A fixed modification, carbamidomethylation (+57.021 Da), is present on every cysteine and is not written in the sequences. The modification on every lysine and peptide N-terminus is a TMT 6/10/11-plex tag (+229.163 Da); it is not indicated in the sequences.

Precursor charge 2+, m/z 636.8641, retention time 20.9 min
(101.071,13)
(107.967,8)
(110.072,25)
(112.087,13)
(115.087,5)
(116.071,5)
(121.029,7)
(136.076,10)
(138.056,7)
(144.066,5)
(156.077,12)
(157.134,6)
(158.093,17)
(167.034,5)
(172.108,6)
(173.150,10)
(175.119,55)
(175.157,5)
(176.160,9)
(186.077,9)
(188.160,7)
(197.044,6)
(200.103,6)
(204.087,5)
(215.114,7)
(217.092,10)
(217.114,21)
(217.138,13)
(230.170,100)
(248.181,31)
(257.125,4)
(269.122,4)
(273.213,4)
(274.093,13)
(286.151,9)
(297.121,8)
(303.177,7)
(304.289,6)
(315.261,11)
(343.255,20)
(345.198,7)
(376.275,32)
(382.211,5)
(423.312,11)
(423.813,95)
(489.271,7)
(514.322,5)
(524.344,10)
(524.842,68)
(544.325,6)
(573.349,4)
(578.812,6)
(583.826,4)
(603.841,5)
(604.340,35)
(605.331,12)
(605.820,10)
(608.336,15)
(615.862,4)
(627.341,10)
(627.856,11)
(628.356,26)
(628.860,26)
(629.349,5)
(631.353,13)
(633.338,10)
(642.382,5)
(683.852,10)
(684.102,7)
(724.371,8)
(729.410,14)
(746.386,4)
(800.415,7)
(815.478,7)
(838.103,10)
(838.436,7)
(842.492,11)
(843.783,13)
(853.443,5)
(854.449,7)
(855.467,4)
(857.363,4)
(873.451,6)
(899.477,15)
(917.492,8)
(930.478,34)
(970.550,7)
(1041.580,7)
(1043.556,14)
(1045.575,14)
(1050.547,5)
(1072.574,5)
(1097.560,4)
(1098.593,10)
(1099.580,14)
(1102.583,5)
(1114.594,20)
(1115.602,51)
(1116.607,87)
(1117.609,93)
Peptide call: LGNQSLQAGR
How sure: 0.99
Competing matches: none
Molecular formula: C50[13C]4H94N17[15N]O17
Theoretical neutral mass: 1271.7149 Da
Precursor error: -1.0 ppm
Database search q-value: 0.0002
Protein match: Ras-related protein Rab-31 (Rab31, Q6GQP4)
Taxon: Rattus norvegicus
Order not fixed by the main ion series: none
Peak annotations: y1+ +R 175.119; y3+ +AG 303.177; y5+ +LQ 544.325; y6+ +S 631.353; y8+ +NQ 873.451; y9+ +G 930.478; b1+ +L 343.255; b3+ +GN 514.322; b4+ +Q 642.382; b5+ +S 729.410; b6+ +L 842.492; b7+ +Q 970.550; b8+ +A 1041.580; b9+ +G 1098.593; y1-NH3+ 158.093; y2-NH3+ 215.114; y3-NH3+ 286.151; a1+ 315.261; prec-H2O++ 627.856; prec-NH3++ 628.356; imm Q 101.071; imm R-NH3 112.087; intact tag 230.170; prec-NH3++ isotope 628.860

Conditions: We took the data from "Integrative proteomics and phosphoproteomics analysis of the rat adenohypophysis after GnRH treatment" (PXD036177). The sample analysed here came from Rattus norvegicus. The sample was digested using trypsin. How were the spectra acquired? On Q Exactive HF, using HCD.